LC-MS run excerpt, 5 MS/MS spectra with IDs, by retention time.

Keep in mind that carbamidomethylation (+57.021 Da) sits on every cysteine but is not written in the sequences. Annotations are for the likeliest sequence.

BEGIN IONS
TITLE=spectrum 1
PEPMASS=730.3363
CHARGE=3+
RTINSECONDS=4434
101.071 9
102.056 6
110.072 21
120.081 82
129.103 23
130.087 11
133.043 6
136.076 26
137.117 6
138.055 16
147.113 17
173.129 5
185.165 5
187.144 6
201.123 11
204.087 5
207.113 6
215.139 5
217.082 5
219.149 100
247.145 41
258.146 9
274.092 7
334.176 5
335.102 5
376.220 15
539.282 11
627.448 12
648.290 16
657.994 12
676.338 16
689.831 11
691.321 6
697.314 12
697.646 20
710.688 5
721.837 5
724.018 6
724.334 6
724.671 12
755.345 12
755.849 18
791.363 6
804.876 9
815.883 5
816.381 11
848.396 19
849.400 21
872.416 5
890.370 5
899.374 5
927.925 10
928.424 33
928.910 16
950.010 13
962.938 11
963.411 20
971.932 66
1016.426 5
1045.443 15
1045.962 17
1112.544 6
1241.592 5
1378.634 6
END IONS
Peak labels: 147.113 = y1 +K | 376.220 = y3 +TQ | 539.282 = y4 +Y | 676.338 = y5 +H | 791.363 = y6 +N(deam) | 928.424 = y7 +H | 1112.544 = y9 +AL | 1241.592 = y10 +E | 1378.634 = y11 +H | 689.831 = y11++ | 755.345 = y12++ +M | 804.876 = y13++ +V | 848.396 = y14++ +S | 971.932 = y16++ +SC | 648.290 = y16+++ | 697.314 = y17+++ +F | 247.145 = b2 +VF | 334.176 = b3 +S | 129.103 = y1-H2O | 130.087 = y1-NH3 | 258.146 = y2-NH3 | 962.938 = y16-H2O++ | 963.411 = y16-NH3++ | 219.149 = a2 | 724.334 = precursor-H2O+++ | 724.671 = precursor-NH3+++ | 335.102 = int. SCS | 101.071 = imm Q | 102.056 = imm E | 110.072 = imm H | 120.081 = imm F | 133.043 = imm C(cam) | 136.076 = imm Y | 697.646 = y17+++ isotope | 755.849 = y12++ isotope
Possible identities:
- VFSCSVMHEALHN(deam)HYTQK, probability 0.99

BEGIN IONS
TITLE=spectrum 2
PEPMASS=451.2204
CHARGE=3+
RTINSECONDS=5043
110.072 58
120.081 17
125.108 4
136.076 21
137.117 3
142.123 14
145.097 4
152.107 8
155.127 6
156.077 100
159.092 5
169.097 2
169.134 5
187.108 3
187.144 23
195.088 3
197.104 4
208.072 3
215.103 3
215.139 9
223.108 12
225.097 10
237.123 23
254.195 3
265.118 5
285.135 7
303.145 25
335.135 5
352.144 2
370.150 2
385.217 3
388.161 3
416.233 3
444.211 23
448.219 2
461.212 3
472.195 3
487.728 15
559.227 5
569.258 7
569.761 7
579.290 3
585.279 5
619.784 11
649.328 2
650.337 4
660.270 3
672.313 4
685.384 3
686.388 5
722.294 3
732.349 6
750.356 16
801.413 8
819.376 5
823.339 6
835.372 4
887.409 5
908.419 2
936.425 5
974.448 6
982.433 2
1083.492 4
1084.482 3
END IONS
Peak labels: 156.077 = y1 +H | 303.145 = y2 +F | 416.233 = y3 +L | 579.290 = y4 +Y | 750.356 = y6 +GN | 887.409 = y7 +H | 444.211 = y7++ | 974.448 = y8 +S | 487.728 = y8++ | 569.258 = y9++ +Y | 619.784 = y10++ +T | 215.139 = b2 +LT | 936.425 = b8 | 285.135 = y2-H2O | 187.144 = a2 | 195.088 = int. HG | 197.104 = int. SH-CO | 225.097 = int. SH | 237.123 = int. TY-CO | 265.118 = int. TY | 335.135 = int. GNY | 370.150 = int. YSH-H2O | 388.161 = int. YSH | 448.219 = int. GNYL | 472.195 = int. HGNY | 110.072 = imm H | 120.081 = imm F | 136.076 = imm Y | 569.761 = y9++ isotope
Possible identities:
- LTYSHGNYLFH, probability 0.99

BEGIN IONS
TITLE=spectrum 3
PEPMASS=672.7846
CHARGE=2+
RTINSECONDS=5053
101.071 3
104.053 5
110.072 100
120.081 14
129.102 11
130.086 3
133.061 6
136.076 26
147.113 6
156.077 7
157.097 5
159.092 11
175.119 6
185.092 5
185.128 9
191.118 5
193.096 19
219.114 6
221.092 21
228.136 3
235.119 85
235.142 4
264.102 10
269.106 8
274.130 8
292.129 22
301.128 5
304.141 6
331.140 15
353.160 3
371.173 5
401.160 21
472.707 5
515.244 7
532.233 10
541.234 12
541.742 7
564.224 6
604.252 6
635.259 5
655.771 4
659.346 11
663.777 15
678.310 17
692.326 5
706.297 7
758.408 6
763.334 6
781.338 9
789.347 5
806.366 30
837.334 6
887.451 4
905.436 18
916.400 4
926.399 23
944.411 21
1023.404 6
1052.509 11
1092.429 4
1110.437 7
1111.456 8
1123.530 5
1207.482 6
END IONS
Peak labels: 133.061 = y1 +N | 264.102 = y2 +M | 401.160 = y3 +H | 564.224 = y4 +Y | 635.259 = y5 +A | 706.297 = y6 +A | 837.334 = y7 +M | 1023.404 = y8 +W | 1110.437 = y9 +S | 1207.482 = y10 +P | 604.252 = y10++ | 235.119 = b2 +HP | 781.338 = b7 | 944.411 = b8 +Y | 472.707 = b8++ | 541.234 = b9++ +H | 1092.429 = y9-H2O | 304.141 = b3-H2O | 763.334 = b7-H2O | 926.399 = b8-H2O | 532.233 = b9-H2O++ | 663.777 = precursor-H2O++ | 157.097 = int. PS-CO | 185.092 = int. PS | 269.106 = int. HM | 301.128 = int. YH | 353.160 = int. PSW-H2O | 371.173 = int. PSW | 104.053 = imm M | 110.072 = imm H | 136.076 = imm Y | 159.092 = imm W
Possible identities:
- HPSWMAAYHMN, probability 0.99

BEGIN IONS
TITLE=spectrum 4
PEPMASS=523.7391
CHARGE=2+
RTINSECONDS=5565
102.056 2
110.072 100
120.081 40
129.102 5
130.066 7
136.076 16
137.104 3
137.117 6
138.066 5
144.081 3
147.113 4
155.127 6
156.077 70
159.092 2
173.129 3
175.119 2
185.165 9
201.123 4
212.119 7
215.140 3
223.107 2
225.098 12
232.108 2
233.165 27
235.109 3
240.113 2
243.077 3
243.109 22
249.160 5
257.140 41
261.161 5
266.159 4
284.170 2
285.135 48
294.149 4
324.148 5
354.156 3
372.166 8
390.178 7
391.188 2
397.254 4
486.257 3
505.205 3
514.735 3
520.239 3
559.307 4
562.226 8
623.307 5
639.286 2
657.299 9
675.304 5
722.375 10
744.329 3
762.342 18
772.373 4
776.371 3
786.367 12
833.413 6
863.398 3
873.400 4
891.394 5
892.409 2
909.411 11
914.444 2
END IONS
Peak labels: 156.077 = y1 +H | 243.109 = y2 +S | 390.178 = y3 +F | 505.205 = y4 +D | 562.226 = y5 +G | 675.304 = y6 +L | 762.342 = y7 +S | 909.411 = y8 +F | 285.135 = b2 +HF | 372.166 = b3 +S | 657.299 = b6 +LGD | 891.394 = b8 +FS | 138.066 = y1-H2O | 225.098 = y2-H2O | 744.329 = y7-H2O | 354.156 = b3-H2O | 639.286 = b6-H2O | 257.140 = a2 | 514.735 = precursor-H2O++ | 173.129 = int. SL-CO | 201.123 = int. SL | 235.109 = int. FS | 110.072 = imm H | 120.081 = imm F
Possible identities:
- HFSLGDFSH, probability 0.99

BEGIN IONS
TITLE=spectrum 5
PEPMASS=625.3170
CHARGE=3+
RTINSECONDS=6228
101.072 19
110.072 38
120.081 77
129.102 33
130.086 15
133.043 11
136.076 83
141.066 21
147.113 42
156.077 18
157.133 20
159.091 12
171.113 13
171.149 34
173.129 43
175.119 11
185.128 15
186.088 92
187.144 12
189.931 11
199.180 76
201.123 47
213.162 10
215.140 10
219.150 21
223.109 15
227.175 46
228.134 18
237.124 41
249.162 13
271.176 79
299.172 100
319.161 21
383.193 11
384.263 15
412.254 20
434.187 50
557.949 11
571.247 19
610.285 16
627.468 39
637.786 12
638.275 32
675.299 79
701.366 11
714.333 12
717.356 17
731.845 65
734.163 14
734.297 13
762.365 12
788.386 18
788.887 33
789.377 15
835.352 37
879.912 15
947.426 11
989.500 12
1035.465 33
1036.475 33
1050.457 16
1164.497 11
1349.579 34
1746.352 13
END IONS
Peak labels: 147.113 = y1 +K | 319.161 = y3 +GD | 434.187 = y4 +N(deam) | 571.247 = y5 +H | 734.297 = y6 +Y | 835.352 = y7 +T | 1035.465 = y9 +SI | 1164.497 = y10 +E | 1349.579 = y12 +GQ | 675.299 = y12++ | 731.845 = y13++ +I | 788.386 = y14++ +I | 186.088 = b3 +GGA | 299.172 = b4 +I | 412.254 = b5 +I | 129.102 = y1-H2O | 130.086 = y1-NH3 | 637.786 = y11-H2O++ | 638.275 = y11-NH3++ | 271.176 = a4 | 157.133 = int. AI-CO | 171.113 = int. IG | 173.129 = int. SI-CO | 185.128 = int. AI | 187.144 = int. IT-CO | 199.180 = int. II-CO | 201.123 = int. SI | 215.140 = int. IT | 227.175 = int. II | 101.072 = imm Q | 110.072 = imm H | 136.076 = imm Y | 788.887 = y14++ isotope | 1036.475 = y9 isotope
Possible identities:
- GGAIIIGQESITYHN(deam)GDK, probability 0.99

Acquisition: Sample origin: Homo sapiens. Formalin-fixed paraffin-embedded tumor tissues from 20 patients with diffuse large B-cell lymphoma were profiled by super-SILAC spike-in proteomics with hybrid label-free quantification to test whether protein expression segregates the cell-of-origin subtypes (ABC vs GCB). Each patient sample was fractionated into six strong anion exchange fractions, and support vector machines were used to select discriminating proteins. Conditions of this sample: material: formalin-fixed paraffin-embedded tumor tissue; clinical group: diffuse large B-cell lymphoma; mixed: patient tumor and super-SILAC cell line standard; extract: tryptic peptides, strong anion exchange fractionation. Fragmentation = HCD.